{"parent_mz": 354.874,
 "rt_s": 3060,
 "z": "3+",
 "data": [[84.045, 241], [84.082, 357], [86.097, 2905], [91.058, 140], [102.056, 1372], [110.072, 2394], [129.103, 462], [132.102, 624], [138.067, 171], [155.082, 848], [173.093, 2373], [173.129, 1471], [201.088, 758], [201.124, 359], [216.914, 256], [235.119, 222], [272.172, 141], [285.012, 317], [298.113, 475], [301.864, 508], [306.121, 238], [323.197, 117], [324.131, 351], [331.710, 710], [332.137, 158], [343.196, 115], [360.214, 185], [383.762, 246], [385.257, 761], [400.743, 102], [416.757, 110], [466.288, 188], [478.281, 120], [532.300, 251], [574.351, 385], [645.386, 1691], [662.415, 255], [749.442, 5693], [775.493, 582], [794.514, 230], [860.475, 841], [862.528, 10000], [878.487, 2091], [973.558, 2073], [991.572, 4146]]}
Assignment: AESIAFRRL - 98%
Formula: C47H79N15O13; Theoretical neutral mass: 1061.5982 Da; Explained intensity: 63%; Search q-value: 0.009; From protein: Unconventional myosin-IXb (MYO9B, Q13459); Residues: 1901-1909
Matched peaks: 84.05 -> immonium E-H2O, 86.10 -> immonium L/I, 102.06 -> immonium E, 132.10 -> y1, 173.09 -> a2, 173.13 -> SI-CO internal, 201.09 -> b2, 201.12 -> SI internal, 323.20 -> y5-NH3^2, 331.71 -> y5^2, 574.35 -> y4-NH3, 645.39 -> y5-NH3, 662.42 -> y5, 775.49 -> y6, 862.53 -> y7, 973.56 -> y8-H2O, 991.57 -> y8

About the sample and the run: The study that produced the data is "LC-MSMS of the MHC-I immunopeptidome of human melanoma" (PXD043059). Organism(s): Homo sapiens. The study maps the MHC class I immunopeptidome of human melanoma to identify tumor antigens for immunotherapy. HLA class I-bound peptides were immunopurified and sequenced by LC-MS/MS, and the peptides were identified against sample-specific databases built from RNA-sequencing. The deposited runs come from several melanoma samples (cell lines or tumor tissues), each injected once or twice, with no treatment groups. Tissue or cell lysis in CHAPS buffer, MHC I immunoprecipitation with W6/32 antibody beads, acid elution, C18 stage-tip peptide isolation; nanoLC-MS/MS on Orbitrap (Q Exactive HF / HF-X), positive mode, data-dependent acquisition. The peptides were analyzed without enzymatic digestion.